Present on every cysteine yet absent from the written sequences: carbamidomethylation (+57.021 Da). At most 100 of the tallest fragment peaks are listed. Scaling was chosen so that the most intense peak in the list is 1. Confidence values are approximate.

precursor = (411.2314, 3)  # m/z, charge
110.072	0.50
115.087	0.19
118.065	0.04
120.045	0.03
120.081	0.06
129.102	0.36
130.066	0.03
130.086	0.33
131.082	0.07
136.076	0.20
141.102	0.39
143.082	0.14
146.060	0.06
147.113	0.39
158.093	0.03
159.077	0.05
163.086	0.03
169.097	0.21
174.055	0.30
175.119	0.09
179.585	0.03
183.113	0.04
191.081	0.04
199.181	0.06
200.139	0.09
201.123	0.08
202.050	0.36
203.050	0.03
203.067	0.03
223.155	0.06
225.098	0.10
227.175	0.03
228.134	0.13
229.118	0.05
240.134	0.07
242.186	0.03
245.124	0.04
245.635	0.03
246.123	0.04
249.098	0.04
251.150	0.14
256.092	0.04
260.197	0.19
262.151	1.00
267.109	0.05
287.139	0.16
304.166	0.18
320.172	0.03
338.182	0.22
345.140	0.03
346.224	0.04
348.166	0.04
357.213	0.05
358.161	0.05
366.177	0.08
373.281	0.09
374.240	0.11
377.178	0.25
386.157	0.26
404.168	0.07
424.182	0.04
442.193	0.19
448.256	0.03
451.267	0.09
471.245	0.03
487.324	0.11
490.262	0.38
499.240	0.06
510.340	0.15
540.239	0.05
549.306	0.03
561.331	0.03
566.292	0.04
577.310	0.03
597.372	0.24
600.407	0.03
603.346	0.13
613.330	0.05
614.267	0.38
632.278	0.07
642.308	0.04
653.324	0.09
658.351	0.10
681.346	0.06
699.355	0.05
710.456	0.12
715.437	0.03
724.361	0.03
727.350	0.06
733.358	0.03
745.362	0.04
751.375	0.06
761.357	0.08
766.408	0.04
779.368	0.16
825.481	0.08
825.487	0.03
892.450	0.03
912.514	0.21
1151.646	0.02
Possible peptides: {"EHHLDILNLK": "confident"}
Mods: none
Elemental formula: C55H90N16O16
Calculated mass: 1230.6721 Da
Intensity explained: 28%
Bond coverage: 8 of 9
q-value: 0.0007
Order not fixed by the main ion series: E1-H2
Interpreted peaks:
immonium H	110.072
y1-H2O	129.102
y1-NH3	130.086
y1	147.113
y2-H2O	242.186
b2-H2O	249.098
y2	260.197
b2	267.109
y3-NH3	357.213
int HLD	366.177
y3	374.240
b3-H2O	386.157
b3	404.168
y4	487.324
b4-H2O	499.240
y5	600.407
b5-H2O	614.267
b5	632.278
y6	715.437
b6-H2O	727.350
b6	745.362

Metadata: The study's record names Spodoptera frugiperda and Trichoplusia ni. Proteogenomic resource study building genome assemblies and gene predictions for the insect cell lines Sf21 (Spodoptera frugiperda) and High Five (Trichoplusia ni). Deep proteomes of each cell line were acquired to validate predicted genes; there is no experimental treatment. The digest was prepared with trypsin. The software merged each recognised isotope cluster into one peak at charge 1.